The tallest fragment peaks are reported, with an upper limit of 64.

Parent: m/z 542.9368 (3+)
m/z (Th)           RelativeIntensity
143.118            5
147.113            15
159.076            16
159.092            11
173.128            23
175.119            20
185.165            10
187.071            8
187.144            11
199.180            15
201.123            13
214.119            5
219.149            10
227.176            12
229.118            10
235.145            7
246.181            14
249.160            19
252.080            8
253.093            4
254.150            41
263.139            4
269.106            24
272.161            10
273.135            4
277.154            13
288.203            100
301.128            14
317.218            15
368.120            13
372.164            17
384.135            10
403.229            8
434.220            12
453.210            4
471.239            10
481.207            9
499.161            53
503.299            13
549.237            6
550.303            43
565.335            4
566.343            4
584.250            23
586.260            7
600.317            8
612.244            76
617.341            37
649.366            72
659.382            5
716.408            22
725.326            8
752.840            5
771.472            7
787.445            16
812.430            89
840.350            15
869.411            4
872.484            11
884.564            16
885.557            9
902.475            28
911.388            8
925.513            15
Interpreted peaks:
  147.113 y1
  246.181 y2
  317.218 y3
  503.299 y4
  617.341 y5
  716.408 y6
  787.445 y7
  902.475 y8
  269.106 b2
  384.135 b3
  499.161 b4
  612.244 b5
  725.326 b6
  840.350 b7
  911.388 b8
  600.317 y5-NH3
  584.250 a5
  368.120 internal HDD
  372.164 internal NWA
  481.207 internal HDDL
  159.092 imm W
Plausible peptides:
* MHDDLIDAVNWAVK (firm)
Elemental formula: C72H111N19O22S | Theoretical neutral mass: 1625.7872 Da | Backbone bonds with an ion: 12 of 13 | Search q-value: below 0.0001 | Protein's organism: Bdellovibrio bacteriovorus | Measured neutral mass: 1625.789 Da | Order not fixed by the main ion series: M1-H2

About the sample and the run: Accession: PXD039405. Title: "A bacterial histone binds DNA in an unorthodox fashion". Experimental condition: organism: Bdellovibrio bacteriovorus; material: cells; extract: whole cell extract; method: Q Exactive, HCD, 120 min gradient. Cleaved with trypsin. The fragments were produced by HCD.